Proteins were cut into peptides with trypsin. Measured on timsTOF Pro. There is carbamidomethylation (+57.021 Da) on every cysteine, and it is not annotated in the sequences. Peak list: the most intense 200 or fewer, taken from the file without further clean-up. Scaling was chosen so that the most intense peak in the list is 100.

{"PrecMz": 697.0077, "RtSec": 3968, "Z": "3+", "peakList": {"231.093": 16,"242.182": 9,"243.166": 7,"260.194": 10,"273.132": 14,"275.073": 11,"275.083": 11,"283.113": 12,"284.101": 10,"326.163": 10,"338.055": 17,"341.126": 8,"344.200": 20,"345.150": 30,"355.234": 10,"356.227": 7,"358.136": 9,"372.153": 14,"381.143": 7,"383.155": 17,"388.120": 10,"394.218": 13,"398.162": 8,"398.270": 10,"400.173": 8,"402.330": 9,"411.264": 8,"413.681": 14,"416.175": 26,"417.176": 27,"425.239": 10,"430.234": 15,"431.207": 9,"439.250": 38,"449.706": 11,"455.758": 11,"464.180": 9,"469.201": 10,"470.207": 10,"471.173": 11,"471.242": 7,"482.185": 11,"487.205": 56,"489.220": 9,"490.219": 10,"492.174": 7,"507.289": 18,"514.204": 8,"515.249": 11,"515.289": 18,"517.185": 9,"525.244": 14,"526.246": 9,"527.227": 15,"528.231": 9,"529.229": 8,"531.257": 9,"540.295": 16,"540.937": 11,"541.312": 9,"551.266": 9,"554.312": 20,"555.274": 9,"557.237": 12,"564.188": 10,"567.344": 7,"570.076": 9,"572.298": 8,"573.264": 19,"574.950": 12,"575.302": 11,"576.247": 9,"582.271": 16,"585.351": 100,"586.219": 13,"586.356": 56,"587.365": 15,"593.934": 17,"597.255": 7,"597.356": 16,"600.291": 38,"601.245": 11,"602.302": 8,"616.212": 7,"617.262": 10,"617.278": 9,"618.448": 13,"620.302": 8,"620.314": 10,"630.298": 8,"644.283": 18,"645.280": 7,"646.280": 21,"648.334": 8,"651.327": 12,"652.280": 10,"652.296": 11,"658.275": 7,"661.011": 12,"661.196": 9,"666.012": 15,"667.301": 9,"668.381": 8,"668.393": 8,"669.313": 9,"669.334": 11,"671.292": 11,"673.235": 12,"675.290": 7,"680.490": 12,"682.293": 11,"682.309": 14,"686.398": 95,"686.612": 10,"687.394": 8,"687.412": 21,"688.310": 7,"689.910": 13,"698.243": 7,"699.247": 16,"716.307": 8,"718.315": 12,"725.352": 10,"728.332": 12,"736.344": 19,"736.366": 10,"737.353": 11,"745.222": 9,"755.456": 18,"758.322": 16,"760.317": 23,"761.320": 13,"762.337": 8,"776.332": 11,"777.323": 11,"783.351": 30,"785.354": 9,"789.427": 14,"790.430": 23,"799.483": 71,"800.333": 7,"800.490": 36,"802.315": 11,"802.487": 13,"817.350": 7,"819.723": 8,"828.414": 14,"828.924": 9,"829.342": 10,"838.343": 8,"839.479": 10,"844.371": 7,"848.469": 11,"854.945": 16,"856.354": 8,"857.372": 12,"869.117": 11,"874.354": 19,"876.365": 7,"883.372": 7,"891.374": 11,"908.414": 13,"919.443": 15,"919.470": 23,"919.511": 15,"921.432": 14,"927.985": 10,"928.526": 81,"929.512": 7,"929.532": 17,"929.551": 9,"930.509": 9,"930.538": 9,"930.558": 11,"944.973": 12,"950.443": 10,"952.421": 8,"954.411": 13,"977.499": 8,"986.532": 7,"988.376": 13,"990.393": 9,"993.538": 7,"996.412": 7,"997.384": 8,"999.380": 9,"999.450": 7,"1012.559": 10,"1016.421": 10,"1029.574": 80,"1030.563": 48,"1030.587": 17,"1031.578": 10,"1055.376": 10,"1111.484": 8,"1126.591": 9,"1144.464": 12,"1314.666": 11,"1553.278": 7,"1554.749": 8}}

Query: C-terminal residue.
Lysine, symbol K.

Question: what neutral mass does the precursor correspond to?
(m/z − 1.00728) × 3 = 2088.001 Da.

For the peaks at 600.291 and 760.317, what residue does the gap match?
The gap amounts to 160.026; the matching residue is cysteine (C) with carbamidomethylation at residue mass 160.031.

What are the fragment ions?
260.19 y2 +LK | 585.35 y5 +PEV | 686.40 y6 +T | 799.48 y7 +L | 928.53 y8 +E | 1029.57 y9 +T | 515.29 y9++ | 416.18 b4 | 487.21 b5 +A | 600.29 b6 +L | 760.32 b7 +C | 874.35 b8 +N | 242.18 y2-H2O | 243.17 y2-NH3 | 567.34 y5-H2O | 668.39 y6-H2O | 455.76 y8-H2O++ | 1012.56 y9-NH3 | 736.37 y12-H2O++ | 828.41 y14-H2O++ | 398.16 b4-H2O | 469.20 b5-H2O | 582.27 b6-H2O | 856.35 b8-H2O | 1144.46 b10-NH3 | 572.30 a6 | 439.25 PEVL internal | 586.36 y5 13C | 587.37 y5 13C2 | 761.32 b7 13C | 800.49 y7 13C | 929.53 y8 13C | 930.54 y8 13C2

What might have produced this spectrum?
SEQAALCNWTELTPEVLK (0.99)

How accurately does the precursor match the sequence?
The theoretical value, m/z 697.0139, yields a relative error of -8.8 ppm.

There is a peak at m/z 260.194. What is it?
m/z: 260.194 | Ion: y2 | Description: the last 2 residues (LK), charge 1+

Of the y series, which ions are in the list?
y2, y5, y6, y7, y8 and y9.